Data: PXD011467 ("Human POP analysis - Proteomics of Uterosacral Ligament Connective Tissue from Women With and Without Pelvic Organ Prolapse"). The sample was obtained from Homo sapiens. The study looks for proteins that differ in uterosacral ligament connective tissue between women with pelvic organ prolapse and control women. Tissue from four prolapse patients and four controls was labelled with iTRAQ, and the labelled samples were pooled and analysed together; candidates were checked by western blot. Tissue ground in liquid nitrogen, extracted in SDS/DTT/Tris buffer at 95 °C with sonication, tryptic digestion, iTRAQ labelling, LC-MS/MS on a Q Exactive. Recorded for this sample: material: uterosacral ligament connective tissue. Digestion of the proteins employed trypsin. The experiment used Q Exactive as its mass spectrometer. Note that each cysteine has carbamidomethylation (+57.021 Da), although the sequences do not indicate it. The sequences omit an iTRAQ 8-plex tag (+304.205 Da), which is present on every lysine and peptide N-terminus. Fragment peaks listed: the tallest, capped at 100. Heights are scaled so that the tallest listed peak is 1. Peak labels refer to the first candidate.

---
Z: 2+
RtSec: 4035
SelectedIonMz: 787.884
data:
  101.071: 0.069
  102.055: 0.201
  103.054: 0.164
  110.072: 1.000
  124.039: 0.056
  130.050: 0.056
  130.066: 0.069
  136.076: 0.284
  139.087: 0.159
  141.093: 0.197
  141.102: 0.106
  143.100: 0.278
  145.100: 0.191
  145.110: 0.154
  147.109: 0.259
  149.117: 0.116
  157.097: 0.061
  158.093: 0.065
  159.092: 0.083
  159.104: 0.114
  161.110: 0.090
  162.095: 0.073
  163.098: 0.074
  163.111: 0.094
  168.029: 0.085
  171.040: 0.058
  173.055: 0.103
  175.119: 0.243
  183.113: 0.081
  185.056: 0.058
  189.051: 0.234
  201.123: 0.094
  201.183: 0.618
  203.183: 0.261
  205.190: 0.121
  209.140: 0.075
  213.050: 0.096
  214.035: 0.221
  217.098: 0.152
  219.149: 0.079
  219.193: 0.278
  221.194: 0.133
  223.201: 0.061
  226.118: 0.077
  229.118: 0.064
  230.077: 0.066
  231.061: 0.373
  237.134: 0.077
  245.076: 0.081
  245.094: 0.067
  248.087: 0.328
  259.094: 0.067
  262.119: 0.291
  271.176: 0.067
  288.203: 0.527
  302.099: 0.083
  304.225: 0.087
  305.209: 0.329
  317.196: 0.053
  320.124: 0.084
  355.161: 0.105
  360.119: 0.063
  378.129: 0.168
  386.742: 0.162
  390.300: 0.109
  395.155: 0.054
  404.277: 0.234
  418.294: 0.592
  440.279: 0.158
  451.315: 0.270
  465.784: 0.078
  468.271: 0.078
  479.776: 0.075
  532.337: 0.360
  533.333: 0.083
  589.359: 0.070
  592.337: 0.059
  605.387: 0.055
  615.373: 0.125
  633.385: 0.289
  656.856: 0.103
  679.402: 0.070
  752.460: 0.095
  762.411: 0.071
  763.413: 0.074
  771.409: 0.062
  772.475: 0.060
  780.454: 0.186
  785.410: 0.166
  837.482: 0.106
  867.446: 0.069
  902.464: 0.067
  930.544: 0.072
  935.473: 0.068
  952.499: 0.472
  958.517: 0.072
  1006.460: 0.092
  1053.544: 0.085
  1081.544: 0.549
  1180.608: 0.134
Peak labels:
248.09,y2 +ND
395.16,y3 +F
418.29,b1 +L
532.34,b2 +N
633.39,b3 +T
780.45,b4 +F
837.48,b5 +G
952.50,b6 +D
1081.54,b7 +E
1180.61,b8 +V
230.08,y2-H2O
231.06,y2-NH3
378.13,y3-NH3
615.37,b3-H2O
935.47,b6-NH3
390.30,a1
605.39,a3
752.46,a4
1053.54,a7
302.10,int. GDE
320.12,int. FGD
102.06,imm(E)
Potential peptides: {"LNTFGDEVFND": "99%"}
Modifications: only the fixed ones | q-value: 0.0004 | Protein's organism: Homo sapiens | Neutral mass: 1573.753 Da | Specificity: one end was not made by the enzyme | Residues whose order the peaks leave open: N10-D11